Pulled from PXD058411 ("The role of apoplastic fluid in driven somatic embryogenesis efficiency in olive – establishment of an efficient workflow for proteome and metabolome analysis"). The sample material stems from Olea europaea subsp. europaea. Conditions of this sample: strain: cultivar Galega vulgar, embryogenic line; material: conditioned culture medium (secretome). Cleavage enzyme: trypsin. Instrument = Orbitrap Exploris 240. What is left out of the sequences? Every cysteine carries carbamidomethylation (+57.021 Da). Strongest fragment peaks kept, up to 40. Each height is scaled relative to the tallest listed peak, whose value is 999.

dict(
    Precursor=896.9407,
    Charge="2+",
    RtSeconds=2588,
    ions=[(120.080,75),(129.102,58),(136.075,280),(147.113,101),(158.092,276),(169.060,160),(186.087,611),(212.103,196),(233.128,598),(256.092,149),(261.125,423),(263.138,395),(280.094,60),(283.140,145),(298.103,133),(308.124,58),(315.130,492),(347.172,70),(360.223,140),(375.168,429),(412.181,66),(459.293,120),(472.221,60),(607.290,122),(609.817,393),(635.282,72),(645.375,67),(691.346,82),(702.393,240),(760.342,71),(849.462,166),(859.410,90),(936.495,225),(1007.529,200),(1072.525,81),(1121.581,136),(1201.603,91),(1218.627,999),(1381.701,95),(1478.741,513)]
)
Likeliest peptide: NAEPYPNASFGWVNVK (firm, 99%)
Mods: none
Chemical formula: C83H117N21O24
Precursor mass error: +4.9 ppm
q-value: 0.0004
From protein: Dihydroflavonol 4-reductase (OLEA9_A025790, A0A8S0U5I4)
Position in protein: 213-228
Taxon: Olea europaea
Neutral mass: 1791.867 Da
Residues whose order the peaks leave open: N1-A2, N14-V15
Fragment matches: {"F immonium": 120.080, "y1-H2O": 129.102, "Y immonium": 136.075, "y1": 147.113, "a2": 158.092, "b2-NH3": 169.060, "b2": 186.087, "internal-PN": 212.103, "internal-PY-CO": 233.128, "internal-PY": 261.125, "internal-PNA": 283.140, "b3-NH3": 298.103, "b3": 315.130, "y3": 360.223, "internal-YPN": 375.168, "b4": 412.181, "y4": 459.293, "internal-PYPN": 472.221, "y11^2+": 609.817, "y5": 645.375, "y12^2+": 691.346, "y6": 702.393, "y7": 849.462, "y8": 936.495, "y9": 1007.529, "y10": 1121.581, "y11-NH3": 1201.603, "y11": 1218.627, "y12": 1381.701, "y13": 1478.741}